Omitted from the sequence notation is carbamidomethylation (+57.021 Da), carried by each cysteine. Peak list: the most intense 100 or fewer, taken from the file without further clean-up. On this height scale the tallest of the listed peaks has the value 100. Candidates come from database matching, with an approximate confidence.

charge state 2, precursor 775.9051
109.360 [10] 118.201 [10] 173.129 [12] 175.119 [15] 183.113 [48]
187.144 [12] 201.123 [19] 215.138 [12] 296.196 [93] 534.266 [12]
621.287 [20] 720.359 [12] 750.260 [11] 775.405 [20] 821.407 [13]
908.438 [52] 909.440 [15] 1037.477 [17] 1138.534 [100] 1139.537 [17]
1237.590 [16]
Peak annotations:
1138.534: y12
296.196: b3-H2O
908.438: y10
183.113: b2-H2O
621.287: y7
201.123: b2
1139.537: y12 13C
1037.477: y11
1237.590: y13
909.440: y10 13C
175.119: y1
821.407: y9
215.138: internal TL
720.359: y8
173.129: a2
187.144: internal TL-CO
534.266: y6
Top hit: VTLVTESTVSSGASGR [0.99]
Mods: none
Chemical formula: C63H111N19O26
Calculated monoisotopic mass: 1549.7948 Da
Error: +0.6 ppm
Share of listed intensity explained: 91%
Cleavages seen: 10 of 15
Order not shown by the fragments: V1-T2, S11-G15

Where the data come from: Organism: Microbacterium sp. LEw-1055. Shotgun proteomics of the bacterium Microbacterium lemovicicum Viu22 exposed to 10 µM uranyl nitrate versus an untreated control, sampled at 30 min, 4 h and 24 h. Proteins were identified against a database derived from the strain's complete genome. Sample conditions: strain: Viu22. The digestion used trypsin. Source instrument: Q Exactive HF.